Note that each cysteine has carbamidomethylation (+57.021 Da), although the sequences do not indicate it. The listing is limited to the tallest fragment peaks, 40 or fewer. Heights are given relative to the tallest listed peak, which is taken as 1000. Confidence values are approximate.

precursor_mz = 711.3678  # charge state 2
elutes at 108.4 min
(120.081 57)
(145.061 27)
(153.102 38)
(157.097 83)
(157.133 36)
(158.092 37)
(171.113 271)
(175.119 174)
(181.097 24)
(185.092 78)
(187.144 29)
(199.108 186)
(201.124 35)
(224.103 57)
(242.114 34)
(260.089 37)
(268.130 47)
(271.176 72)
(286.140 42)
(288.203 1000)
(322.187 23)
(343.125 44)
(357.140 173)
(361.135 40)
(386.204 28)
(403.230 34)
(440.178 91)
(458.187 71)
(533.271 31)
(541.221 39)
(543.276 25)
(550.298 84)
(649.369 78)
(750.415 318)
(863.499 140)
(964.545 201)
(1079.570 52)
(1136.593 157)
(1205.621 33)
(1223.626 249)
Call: TPSGDTITVFDLR (0.99)
PTMs: none
Calculated mass: 1420.7198 Da
Precursor error: +0.9 ppm
Intensity explained: 95%
Backbone bonds with an ion: 11 of 12
Protein match: S-ribosylhomocysteine lyase (luxS, B4EUW0)
Observed mass: 1420.721 Da
Fragment matches: y2 288.203; y6 750.415; a2 171.113; y11 1223.626; y8 964.545; b2 199.108; y1 175.119; internal PSGD 357.140; y10 1136.593; y7 863.499; b5-H2O 440.178; y4 550.298; internal PS-CO 157.097; internal PS 185.092; y5 649.369; y2-NH3 271.176; b5 458.187; internal PSG-H2O 224.103; F immonium 120.081; y9 1079.570; b3-H2O 268.130; b3 286.140; internal SGDT 361.135; b6-H2O 541.221; internal SGD 260.089; y1-NH3 158.092; internal TV 201.124; y3 403.230; internal PSG 242.114; y11-H2O 1205.621; y4-NH3 533.271; y3-NH3 386.204; internal SG 145.061; b2-H2O 181.097

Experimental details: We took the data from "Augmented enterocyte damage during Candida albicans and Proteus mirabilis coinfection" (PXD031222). Organisms in this study: Candida albicans and Proteus mirabilis HI4320. Sample details: strain: HI4320; medium: KBM cell culture medium; treatment: none (unconditioned medium); time: 5 h. The protease used was trypsin. What were the spectra measured on? Q Exactive HF.